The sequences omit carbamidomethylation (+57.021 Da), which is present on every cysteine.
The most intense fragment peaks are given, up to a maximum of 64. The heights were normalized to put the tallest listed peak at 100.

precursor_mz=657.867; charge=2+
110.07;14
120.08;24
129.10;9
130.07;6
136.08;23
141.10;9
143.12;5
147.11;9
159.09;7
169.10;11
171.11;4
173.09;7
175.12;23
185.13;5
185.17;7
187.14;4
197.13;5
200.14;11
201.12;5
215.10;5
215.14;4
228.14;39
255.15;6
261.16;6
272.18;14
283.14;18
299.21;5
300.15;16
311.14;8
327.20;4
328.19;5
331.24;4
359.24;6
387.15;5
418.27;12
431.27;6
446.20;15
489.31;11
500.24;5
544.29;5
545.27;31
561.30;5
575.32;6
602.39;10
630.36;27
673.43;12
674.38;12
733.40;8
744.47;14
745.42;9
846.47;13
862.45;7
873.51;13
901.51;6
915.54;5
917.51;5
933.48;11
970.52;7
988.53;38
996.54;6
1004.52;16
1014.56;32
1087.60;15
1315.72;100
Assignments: 129.10: y1-H2O, 147.11: y1, 200.14: a3, 228.14: b3, 299.21: a4, 327.20: b4, 328.19: int IVD, 331.24: y3, 387.15: int DEAA, 418.27: y4, 489.31: y5, 602.39: y6, 673.43: y7, 744.47: y8, 873.51: y9, 970.52: y10-H2O, 988.53: y10, 1087.60: y11
Best hit: GGIVDEAALASALK
Est. probability: 99%
Molecular formula: C57H99N15O20 | Monoisotopic mass: 1313.7191 Da | Matched intensity: 28% | Bonds covered: 10 of 13 | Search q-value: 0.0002 | Source protein: D-3-phosphoglycerate dehydrogenase (serA1, A0ABY3YXS1) | Protein positions: 234-247 | Precursor neutral mass: 1313.719 Da

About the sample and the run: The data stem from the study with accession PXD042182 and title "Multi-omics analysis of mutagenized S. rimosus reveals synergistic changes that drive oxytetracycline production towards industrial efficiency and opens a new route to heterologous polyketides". Taxon: Streptomyces rimosus subsp. rimosus. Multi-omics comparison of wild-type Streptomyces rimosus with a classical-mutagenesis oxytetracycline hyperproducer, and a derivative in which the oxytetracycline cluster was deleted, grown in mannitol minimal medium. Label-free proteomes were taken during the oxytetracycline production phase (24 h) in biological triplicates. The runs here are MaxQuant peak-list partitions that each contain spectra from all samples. The sample: material: cells. Digestion enzyme: trypsin. MS used: Q Exactive HF. The peak lists were processed by MaxQuant, which moves fragments of known charge to their 1+ m/z.